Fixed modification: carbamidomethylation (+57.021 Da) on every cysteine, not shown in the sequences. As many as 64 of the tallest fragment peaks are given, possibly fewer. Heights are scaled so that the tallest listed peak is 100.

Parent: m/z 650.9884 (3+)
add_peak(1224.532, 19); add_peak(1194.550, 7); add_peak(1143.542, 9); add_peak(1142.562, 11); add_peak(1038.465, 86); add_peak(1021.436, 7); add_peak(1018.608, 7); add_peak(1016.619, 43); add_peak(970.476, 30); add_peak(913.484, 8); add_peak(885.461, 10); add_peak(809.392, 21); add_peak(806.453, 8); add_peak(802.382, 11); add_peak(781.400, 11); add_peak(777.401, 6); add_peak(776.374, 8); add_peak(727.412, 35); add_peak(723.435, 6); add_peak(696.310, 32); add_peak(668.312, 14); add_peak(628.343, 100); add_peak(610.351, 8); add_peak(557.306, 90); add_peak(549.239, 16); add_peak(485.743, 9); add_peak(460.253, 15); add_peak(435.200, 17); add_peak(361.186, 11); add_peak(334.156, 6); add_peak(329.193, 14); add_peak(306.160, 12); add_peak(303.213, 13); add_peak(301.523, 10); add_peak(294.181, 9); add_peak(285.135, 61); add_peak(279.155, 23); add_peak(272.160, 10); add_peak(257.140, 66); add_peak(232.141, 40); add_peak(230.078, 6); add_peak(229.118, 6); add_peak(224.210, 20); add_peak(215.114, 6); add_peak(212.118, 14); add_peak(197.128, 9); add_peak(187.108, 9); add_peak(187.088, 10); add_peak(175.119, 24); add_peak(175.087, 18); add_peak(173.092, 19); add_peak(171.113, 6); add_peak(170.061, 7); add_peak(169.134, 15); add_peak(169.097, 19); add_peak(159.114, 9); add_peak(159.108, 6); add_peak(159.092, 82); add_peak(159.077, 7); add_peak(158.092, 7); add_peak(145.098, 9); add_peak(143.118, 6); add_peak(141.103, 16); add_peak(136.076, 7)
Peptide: RYDNFIGGDWVAPVEGR - almost certain, 99%
Modified residues: none | Theoretical neutral mass: 1949.9384 Da | Precursor mass error: +2.5 ppm | Explained intensity: 62% | Bond coverage: 12 of 16 | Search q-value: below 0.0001 | Protein's organism: Streptomyces peucetius
Annotated peaks: imm(Y) (136.08) | internal AP-CO (141.10) | internal IG-CO (143.12) | y1-NH3 (158.09) | imm(W) (159.09) | internal AP (169.10) | internal PV-CO (169.13) | internal IG (171.11) | y1 (175.12) | internal PV (197.13) | y2-NH3 (215.11) | internal VE (229.12) | internal DN (230.08) | y2 (232.14) | y5²⁺ (279.16) | y6-NH3²⁺ (306.16) | y3 (361.19) | b3 (435.20) | y4 (460.25) | b4 (549.24) | y5 (557.31) | y6 (628.34) | a5 (668.31) | b5 (696.31) | y7 (727.41) | a6 (781.40) | b6 (809.39) | y8 (913.48) | b9-NH3 (1021.44) | b9 (1038.47) | y11 (1142.56) | b10 (1224.53)

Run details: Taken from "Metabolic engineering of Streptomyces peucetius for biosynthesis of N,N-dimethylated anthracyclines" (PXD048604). The sample originates from Streptomyces peucetius subsp. caesius. Peptides were generated by digestion with trypsin. Tandem mass spectra were obtained on Q Exactive HF by means of HCD fragmentation.